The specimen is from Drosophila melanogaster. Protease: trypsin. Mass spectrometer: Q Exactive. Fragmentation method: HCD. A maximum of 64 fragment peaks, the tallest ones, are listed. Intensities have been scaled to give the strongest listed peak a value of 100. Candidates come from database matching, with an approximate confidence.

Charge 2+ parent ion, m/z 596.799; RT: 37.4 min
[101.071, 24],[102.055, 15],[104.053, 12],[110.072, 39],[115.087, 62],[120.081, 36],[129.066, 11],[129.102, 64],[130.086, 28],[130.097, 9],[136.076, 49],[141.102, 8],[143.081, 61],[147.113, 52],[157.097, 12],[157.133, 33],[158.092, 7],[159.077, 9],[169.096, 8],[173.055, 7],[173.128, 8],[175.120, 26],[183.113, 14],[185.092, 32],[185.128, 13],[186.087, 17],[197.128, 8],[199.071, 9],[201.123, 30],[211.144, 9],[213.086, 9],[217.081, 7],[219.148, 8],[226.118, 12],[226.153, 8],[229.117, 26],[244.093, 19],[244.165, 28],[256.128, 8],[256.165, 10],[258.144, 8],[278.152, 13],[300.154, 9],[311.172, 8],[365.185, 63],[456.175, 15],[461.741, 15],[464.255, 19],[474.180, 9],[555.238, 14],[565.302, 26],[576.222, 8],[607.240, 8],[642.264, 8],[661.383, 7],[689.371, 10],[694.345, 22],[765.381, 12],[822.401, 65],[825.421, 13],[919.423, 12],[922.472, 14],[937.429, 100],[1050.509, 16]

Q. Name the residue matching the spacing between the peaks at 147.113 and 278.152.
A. Here the gap is 131.039, a match for methionine (M) with its residue mass of 131.040.

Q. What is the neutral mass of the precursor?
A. With 1.00728 as the proton mass, (m/z − 1.00728) × 2 = 1191.583 Da.

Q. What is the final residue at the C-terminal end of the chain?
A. Lysine, symbol K.

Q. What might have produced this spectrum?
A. AAIDGAETVSMK, firm

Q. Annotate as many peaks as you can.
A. 937.43 [y9] | 822.40 [y8] | 129.10 [y1-H2O] | 365.19 [y3] | 115.09 [a2] | 143.08 [b2] | 147.11 [y1] | 157.13 [AI-CO internal] | 201.12 [TV internal] | 130.09 [y1-NH3] | 565.30 [y5] | 229.12 [ID internal] | 101.07 [GA-CO internal] | 694.35 [y6] | 244.09 [DGA internal] | 464.26 [y4] | 1050.51 [y10] | 102.06 [imm(E)] | 183.11 [TV-H2O internal] | 185.13 [AI internal] | 278.15 [y2] | 919.42 [y9-H2O] | 104.05 [imm(M)] | 765.38 [y7] | 129.07 [GA internal] | 256.17 [b3] | 300.15 [AID internal] | 173.13 [TV-CO internal] | 173.06 [DG internal]

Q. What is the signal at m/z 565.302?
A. Ion: y5. m/z: 565.302. Corresponds to the last 5 residues (TVSMK), charge 1+.

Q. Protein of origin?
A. ATP-dependent zinc metalloprotease YME1L (YME1L, F3YDF1), residues 521 to 532.

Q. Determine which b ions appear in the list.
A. b2 and b3.